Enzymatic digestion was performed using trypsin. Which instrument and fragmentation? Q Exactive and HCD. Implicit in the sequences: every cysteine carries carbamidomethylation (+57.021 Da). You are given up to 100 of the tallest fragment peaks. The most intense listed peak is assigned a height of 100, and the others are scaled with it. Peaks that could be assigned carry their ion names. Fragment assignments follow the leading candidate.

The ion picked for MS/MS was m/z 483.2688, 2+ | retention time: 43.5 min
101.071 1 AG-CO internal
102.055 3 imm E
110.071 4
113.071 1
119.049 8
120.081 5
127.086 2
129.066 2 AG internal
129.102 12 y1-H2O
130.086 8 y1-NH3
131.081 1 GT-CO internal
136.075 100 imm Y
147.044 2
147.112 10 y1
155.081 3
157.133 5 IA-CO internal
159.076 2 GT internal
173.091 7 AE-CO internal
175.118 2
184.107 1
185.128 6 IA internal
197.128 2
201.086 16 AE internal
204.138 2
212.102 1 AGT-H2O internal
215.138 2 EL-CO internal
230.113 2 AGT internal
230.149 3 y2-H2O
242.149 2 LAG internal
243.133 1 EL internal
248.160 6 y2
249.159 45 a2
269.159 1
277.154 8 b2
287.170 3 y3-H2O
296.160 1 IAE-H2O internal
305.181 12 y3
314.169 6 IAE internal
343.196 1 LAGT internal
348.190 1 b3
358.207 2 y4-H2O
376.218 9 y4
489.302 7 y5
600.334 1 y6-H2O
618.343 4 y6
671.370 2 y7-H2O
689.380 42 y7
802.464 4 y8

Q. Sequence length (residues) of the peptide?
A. 9 residues.

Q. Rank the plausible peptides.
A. YIAELAGTK [secure]

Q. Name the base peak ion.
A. The ion imm Y accounts for m/z 136.075: the immonium ion of tyrosine.

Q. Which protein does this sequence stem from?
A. Enolase (W5XWA0), residues 133 to 141; it is shared, with other genes numbering 2.

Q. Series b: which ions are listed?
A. b2 and b3.

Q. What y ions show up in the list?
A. y1, y2, y3, y4, y5, y6, y7 and y8.